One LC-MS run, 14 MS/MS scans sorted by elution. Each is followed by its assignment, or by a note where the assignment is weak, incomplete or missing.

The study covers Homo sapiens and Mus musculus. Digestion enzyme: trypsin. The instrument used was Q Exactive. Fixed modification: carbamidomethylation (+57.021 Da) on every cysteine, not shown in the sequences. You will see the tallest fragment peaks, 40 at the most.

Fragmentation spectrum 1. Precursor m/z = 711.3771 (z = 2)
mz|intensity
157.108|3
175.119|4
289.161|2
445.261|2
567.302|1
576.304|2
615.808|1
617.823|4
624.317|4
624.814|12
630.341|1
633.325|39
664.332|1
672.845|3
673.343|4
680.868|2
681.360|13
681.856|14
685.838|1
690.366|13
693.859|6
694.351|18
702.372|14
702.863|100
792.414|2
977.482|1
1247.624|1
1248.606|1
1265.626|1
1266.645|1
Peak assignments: 157.108 y1-H2O+ | 175.119 y1+ | 289.161 y2+ | 445.261 y3+ | 567.302 b9++ | 615.808 b10-NH3++ | 624.317 b10++ | 624.814 y10-NH3++ | 630.341 y5+ | 633.325 y10++ | 702.372 parent-H2O++ | 702.863 parent-NH3++ | 792.414 b6+ | 977.482 b8+ | 1247.624 b10+ | 1248.606 y10-NH3+ | 1265.626 y10+
Putative IDs:
* RHQLQEANRNR (confidence 0.99)
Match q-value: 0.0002
Measured neutral mass: 1420.740 Da

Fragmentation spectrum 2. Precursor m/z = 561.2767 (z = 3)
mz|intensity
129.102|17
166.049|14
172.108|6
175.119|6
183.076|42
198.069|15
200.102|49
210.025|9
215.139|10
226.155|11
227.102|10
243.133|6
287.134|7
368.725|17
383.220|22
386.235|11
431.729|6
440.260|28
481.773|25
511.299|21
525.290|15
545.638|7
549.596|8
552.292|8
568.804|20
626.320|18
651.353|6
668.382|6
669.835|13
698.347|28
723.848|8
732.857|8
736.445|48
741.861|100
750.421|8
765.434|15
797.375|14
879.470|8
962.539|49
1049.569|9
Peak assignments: 172.108 y3++ | 175.119 y1+ | 183.076 b2-NH3+ | 200.102 b2+ | 226.155 int. PK | 227.102 int. PE | 287.134 b3+ | 368.725 y7++ | 440.260 y4+ | 481.773 y9++ | 511.299 y5+ | 525.290 y10++ | 568.804 y11++ | 626.320 y12++ | 669.835 y13++ | 698.347 y14++ | 732.857 y15-H2O++ | 736.445 y7+ | 741.861 y15++ | 797.375 y16-NH3++ | 962.539 y9+ | 1049.569 y10+
Putative IDs:
* AQSGSDSSPEPKAPAPR (confidence 0.99)
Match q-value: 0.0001
Measured neutral mass: 1680.808 Da

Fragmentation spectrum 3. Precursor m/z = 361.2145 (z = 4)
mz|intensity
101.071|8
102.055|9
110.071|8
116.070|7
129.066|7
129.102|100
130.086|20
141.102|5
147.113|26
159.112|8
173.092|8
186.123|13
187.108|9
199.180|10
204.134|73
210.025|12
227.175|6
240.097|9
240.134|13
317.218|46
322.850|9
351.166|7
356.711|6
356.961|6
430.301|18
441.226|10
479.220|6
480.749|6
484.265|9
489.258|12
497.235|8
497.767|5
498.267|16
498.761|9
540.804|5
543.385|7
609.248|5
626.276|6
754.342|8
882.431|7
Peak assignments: 101.071 a1+ | 102.055 imm E | 129.102 y1-H2O+ | 130.086 y1-NH3+ | 147.113 y1+ | 159.112 y3++ | 186.123 y2-H2O+ | 187.108 y2-NH3+ | 199.180 int. II-CO | 204.134 y2+ | 227.175 int. II | 240.097 b2-NH3+ | 317.218 y3+ | 356.711 parent-H2O++++ | 356.961 parent-NH3++++ | 430.301 y4+ | 441.226 b7-H2O++ | 497.235 b4-NH3+ | 497.767 b8-H2O++ | 543.385 y5+ | 626.276 b5-NH3+ | 754.342 b6-NH3+ | 882.431 b7-NH3+
Putative IDs:
* QQKEEQKIILGK (confidence 0.90)
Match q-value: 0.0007
Measured neutral mass: 1440.829 Da

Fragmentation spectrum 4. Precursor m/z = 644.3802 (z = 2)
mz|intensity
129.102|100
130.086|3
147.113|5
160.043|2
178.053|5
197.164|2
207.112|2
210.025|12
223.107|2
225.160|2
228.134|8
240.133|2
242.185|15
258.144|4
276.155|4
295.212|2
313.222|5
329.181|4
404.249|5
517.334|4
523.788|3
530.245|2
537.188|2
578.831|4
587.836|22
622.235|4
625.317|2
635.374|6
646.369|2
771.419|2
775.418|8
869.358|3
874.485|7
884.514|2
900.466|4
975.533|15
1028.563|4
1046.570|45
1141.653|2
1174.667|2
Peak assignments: 129.102 y1-H2O+ | 130.086 y1-NH3+ | 147.113 y1+ | 225.160 b2-NH3+ | 242.185 b2+ | 258.144 y2-H2O+ | 276.155 y2+ | 295.212 b3-H2O+ | 313.222 b3+ | 404.249 y3+ | 517.334 y4+ | 523.788 y9++ | 578.831 y10-H2O++ | 587.836 y10++ | 635.374 parent-H2O++ | 646.369 y5+ | 771.419 b7+ | 775.418 y6+ | 874.485 y7+ | 884.514 b8+ | 975.533 y8+ | 1028.563 y9-H2O+ | 1046.570 y9+ | 1141.653 b10+ | 1174.667 y10+
Putative IDs:
* IKATVEELKEK (confidence 0.99)
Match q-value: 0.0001
Measured neutral mass: 1286.746 Da

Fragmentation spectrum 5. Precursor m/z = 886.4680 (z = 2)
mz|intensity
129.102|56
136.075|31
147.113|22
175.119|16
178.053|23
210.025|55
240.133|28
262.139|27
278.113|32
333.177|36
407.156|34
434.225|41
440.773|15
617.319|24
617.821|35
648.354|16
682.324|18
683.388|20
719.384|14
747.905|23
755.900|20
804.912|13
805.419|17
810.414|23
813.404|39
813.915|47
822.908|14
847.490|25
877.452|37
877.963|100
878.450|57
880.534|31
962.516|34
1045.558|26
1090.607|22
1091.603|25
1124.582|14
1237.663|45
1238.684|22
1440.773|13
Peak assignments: 129.102 y1-H2O+ | 136.075 imm Y | 147.113 y1+ | 262.139 y2+ | 278.113 b2+ | 333.177 y3+ | 407.156 b3+ | 434.225 y4+ | 648.354 y6+ | 682.324 b5+ | 683.388 y12++ | 719.384 y7+ | 747.905 y13++ | 755.900 b13++ | 810.414 b6+ | 813.404 b14++ | 847.490 y8+ | 877.452 parent-H2O++ | 877.963 parent-NH3++ | 962.516 y9+ | 1090.607 y10+ | 1091.603 y10+ isotope | 1124.582 b9+ | 1237.663 y11+
Putative IDs:
* YNEKFKDKATLTADK (confidence 0.99)
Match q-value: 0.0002
Measured neutral mass: 1770.921 Da

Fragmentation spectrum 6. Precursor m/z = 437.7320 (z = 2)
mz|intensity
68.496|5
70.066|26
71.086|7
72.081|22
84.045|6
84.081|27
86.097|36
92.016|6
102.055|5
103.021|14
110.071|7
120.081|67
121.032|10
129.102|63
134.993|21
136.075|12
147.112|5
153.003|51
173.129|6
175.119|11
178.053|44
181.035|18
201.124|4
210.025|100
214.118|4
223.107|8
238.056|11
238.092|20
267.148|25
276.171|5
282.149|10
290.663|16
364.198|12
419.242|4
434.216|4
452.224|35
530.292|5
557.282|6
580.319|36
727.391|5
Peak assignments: 84.081 imm K-NH3 | 120.081 imm F | 136.075 imm Y | 175.119 y1+ | 267.148 a2+ | 282.149 y5-NH3++ | 290.663 y5++ | 364.198 y6++ | 434.216 y4-H2O+ | 452.224 y4+ | 580.319 y5+ | 727.391 y6+
Putative IDs:
* FFKGYGR (confidence 0.98)
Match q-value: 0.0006
Measured neutral mass: 873.449 Da

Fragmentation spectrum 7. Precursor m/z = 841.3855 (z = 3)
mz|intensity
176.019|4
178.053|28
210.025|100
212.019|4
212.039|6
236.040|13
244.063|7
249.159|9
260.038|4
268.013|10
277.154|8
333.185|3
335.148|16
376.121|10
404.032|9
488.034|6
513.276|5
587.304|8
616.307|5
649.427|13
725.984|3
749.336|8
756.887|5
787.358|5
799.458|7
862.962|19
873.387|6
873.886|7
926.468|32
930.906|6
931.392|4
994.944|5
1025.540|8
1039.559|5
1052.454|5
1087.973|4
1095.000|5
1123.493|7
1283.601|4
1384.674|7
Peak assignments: 249.159 a2+ | 277.154 b2+ | 335.148 y2+ | 749.336 y20+++ | 873.387 y15++ | 873.886 y15++ isotope | 930.906 y16++ | 994.944 y17++ | 1052.454 y18++ | 1087.973 y19++ | 1123.493 y20++
Putative IDs:
* YLAADKDGNVTCEREVPGPDCR (confidence 0.90)
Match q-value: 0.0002
Measured neutral mass: 2521.135 Da

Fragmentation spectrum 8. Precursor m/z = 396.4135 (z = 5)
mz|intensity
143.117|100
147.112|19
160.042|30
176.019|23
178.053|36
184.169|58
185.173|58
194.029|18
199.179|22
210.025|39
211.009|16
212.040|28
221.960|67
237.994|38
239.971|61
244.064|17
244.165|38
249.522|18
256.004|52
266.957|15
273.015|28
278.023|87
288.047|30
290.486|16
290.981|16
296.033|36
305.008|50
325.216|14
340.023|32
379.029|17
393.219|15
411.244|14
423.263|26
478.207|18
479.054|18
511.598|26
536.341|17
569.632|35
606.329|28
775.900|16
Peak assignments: 143.117 a2+ | 147.112 y1+ | 244.165 y2+ | 569.632 y15+++ | 775.900 y13++
Putative IDs:
* GITGVEDKESWHGKPLPK (confidence 0.60)
* another sequence or form (confidence 0.40)
Measured neutral mass: 1977.031 Da

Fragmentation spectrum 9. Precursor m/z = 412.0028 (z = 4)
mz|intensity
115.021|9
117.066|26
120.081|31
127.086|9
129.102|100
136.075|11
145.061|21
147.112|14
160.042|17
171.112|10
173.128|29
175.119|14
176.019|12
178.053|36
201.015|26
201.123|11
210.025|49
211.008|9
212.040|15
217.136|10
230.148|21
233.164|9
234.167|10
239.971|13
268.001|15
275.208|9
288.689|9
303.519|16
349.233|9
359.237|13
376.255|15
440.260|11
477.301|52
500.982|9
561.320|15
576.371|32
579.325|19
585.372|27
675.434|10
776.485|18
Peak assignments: 117.066 a2+ | 129.102 y1-H2O+ | 145.061 b2+ | 147.112 y1+ | 230.148 y4-H2O++ | 275.208 y2+ | 288.689 y5++ | 376.255 y3+ | 477.301 y4+ | 500.982 y14+++ | 576.371 y5+ | 675.434 y6+ | 776.485 y7+
Putative IDs:
* SGPTVTKVVTVVTTKK (confidence 0.99)
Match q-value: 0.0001
Measured neutral mass: 1643.982 Da

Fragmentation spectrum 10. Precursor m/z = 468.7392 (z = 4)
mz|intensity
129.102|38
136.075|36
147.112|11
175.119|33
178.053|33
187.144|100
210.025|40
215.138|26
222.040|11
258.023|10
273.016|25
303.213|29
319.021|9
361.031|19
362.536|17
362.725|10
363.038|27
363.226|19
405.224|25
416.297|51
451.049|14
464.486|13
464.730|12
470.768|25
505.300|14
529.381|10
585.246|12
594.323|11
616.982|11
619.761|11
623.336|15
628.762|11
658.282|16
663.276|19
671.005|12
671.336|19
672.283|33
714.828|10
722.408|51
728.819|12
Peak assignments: 136.075 imm Y | 175.119 y1+ | 303.213 y2+ | 416.297 y3+ | 464.486 parent-NH3++++ | 529.381 y4+ | 585.246 b9++ | 619.761 b10-H2O++ | 628.762 b10++ | 663.276 b11-H2O++ | 672.283 b11++ | 728.819 b12++
Putative IDs:
* DRENYDRGYSSLLKR (confidence 0.90)
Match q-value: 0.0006
Measured neutral mass: 1870.928 Da

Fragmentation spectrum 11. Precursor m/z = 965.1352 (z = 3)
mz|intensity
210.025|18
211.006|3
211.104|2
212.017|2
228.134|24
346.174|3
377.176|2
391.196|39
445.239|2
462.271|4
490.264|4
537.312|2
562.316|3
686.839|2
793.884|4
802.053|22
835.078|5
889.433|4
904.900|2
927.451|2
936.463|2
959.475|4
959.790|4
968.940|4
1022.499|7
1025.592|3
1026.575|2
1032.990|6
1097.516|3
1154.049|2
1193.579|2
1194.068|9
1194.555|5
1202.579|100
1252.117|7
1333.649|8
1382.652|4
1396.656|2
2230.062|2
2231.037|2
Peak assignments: 211.104 b2-NH3+ | 228.134 b2+ | 391.196 b3+ | 462.271 a4+ | 490.264 b4+ | 537.312 y4+ | 835.078 y21+++ | 889.433 y22+++ | 904.900 y15++ | 927.451 b15-H2O++ | 936.463 b15++ | 959.475 parent-NH3+++ | 968.940 y16++ | 1022.499 y9+ | 1032.990 y17++ | 1097.516 y18++ | 1154.049 y19++ | 1193.579 y20-H2O++ | 1194.068 y20-NH3++ | 1202.579 y20++ | 1252.117 y21++ | 1333.649 y22++
Putative IDs:
* LNYVPLEKQEEERQDGGQNESFKR (confidence 0.90)
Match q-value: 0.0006
Measured neutral mass: 2892.384 Da

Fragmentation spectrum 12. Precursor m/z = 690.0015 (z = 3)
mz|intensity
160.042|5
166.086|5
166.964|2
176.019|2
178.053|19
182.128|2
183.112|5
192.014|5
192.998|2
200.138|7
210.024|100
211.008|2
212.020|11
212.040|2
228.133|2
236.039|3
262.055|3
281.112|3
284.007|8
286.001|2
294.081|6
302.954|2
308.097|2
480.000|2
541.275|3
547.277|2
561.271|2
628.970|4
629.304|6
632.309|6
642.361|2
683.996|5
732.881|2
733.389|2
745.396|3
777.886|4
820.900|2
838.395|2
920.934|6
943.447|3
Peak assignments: 166.086 y1+ | 200.138 a2+ | 228.133 b2+ | 281.112 y2+ | 683.996 parent-H2O+++ | 732.881 b13-H2O++ | 733.389 b13-NH3++ | 920.934 y16++ | 943.447 b17-NH3++
Putative IDs:
* QVSNIGRKDYLAHSSMDF (confidence 0.60)
* another sequence or form (confidence 0.40)
Measured neutral mass: 2066.983 Da

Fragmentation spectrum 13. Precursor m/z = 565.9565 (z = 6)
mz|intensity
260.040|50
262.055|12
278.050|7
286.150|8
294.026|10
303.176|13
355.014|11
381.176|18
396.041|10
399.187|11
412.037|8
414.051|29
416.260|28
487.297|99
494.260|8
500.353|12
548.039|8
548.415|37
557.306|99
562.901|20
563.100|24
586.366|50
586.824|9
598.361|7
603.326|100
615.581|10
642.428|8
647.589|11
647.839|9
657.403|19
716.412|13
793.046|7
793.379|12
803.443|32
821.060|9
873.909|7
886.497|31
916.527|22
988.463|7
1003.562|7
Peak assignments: 286.150 y2-NH3+ | 303.176 y2+ | 416.260 y3+ | 487.297 y4+ | 586.366 y5+ | 657.403 y6+ | 793.046 b20+++ | 793.379 b20+++ isotope | 988.463 b17++
Putative IDs:
* TQLGEDHEKTKESSEYLKCLTQQAVALQR (confidence 0.90)
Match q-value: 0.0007
Measured neutral mass: 3389.695 Da

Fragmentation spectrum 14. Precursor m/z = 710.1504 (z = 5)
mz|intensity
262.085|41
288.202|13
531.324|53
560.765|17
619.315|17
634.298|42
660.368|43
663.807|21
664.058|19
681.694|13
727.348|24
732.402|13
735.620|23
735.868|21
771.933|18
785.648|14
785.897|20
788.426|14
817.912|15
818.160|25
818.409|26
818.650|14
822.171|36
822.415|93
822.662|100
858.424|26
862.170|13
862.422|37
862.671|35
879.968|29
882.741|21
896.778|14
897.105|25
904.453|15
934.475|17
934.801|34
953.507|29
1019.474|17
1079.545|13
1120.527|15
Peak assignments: 262.085 b2+ | 288.202 y2+ | 531.324 y5+ | 660.368 y6+ | 681.694 y18+++ | 771.933 y14++ | 788.426 y7+ | 858.424 y23+++ | 879.968 y16++ | 882.741 b23+++ | 896.778 y24+++ | 897.105 y24+++ isotope | 934.475 y25+++ | 934.801 y25+++ isotope | 953.507 y17++ | 1079.545 y19++
Putative IDs:
* TCFSLHLDGNMLDHFSELRSVEGLQEGSVLR (confidence 0.90)
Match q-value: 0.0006
Measured neutral mass: 3545.716 Da